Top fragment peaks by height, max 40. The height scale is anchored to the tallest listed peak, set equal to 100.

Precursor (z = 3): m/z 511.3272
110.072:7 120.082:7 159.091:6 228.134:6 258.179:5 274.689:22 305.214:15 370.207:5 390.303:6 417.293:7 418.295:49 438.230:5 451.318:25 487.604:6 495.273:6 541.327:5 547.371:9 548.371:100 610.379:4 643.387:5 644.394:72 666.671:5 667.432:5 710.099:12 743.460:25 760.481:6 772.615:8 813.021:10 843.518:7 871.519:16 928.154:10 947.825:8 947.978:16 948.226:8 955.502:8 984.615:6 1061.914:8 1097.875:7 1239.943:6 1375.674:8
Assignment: (+304.21)-LPEVQLPK(+304.21)
Posterior probability: 99%
Mods: a TMTpro tag on the N-terminus and a TMTpro tag on K8; Precursor error: -2.1 ppm; Bond coverage: 6 of 7; From protein: Periaxin (PRX, Q9BXM0); Taxon: Homo sapiens; Measured neutral mass: 1530.960 Da; Order taken from the database: P2-E3
Peak labels:
228.13,internal VQ
274.69,y2^2
305.21,cleaved tag
390.30,a1
418.30,b1
451.32,y1
548.37,y2
644.39,b3
743.46,b4
843.52,a5
871.52,b5

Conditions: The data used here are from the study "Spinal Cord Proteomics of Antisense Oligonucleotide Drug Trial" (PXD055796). The sample was sourced from Homo sapiens. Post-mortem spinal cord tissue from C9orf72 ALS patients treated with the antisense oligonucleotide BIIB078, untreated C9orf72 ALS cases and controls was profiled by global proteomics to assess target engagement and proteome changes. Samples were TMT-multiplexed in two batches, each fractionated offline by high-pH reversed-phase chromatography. The sample was digested using trypsin. How were the spectra acquired? On Orbitrap Astral, using HCD.